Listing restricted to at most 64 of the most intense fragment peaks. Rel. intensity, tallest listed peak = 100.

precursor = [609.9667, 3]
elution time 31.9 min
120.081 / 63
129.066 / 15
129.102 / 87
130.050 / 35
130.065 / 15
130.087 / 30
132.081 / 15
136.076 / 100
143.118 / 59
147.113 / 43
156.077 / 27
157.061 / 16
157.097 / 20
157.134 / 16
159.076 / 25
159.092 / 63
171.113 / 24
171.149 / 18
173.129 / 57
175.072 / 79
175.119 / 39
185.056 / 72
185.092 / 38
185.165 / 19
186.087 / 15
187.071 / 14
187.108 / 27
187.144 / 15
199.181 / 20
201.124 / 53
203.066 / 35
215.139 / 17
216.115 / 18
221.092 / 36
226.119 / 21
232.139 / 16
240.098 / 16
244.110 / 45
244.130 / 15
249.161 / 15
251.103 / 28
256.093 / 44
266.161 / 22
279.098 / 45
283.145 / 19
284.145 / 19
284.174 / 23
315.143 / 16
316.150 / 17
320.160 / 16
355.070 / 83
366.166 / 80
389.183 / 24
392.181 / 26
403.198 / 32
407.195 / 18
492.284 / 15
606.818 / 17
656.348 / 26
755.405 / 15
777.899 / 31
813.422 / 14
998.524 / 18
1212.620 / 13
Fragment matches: 147.113 y1 +K; 284.174 y2 +H; 755.405 y6; 998.524 y8 +DK; 1212.620 y10 +DV; 606.818 y10(2+); 656.348 y11(2+) +V; 777.899 y13(2+) +GW; 813.422 y14(2+) +A; 203.066 b2 +DS; 129.102 y1-H2O; 130.087 y1-NH3; 266.161 y2-H2O; 185.056 b2-H2O; 256.093 b3-H2O; 175.072 a2; 315.143 int. AGW; 159.092 immonium W
Candidates, best first:
1. DSAGWVDVDKETLQHK: 99%
Mods: none
Bonds covered: 8 of 15
Protein match: Sulfide:quinone oxidoreductase, mitochondrial (Sqor, Q9R112)
Residues: 311-326
Species: Mus musculus
Residues the ladder does not order: D1-S2, G4-W5, D7-V8, D9-K10, E11-Q14

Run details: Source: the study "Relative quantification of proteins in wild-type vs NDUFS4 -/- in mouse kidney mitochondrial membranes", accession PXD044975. The specimen is from Mus musculus. Sample details: material: kidney mitochondrial membranes; genotype: wild type; health: healthy; time: age 4-5 weeks. Digest: trypsin. Precursors were fragmented using HCD; instrument: Q Exactive HF.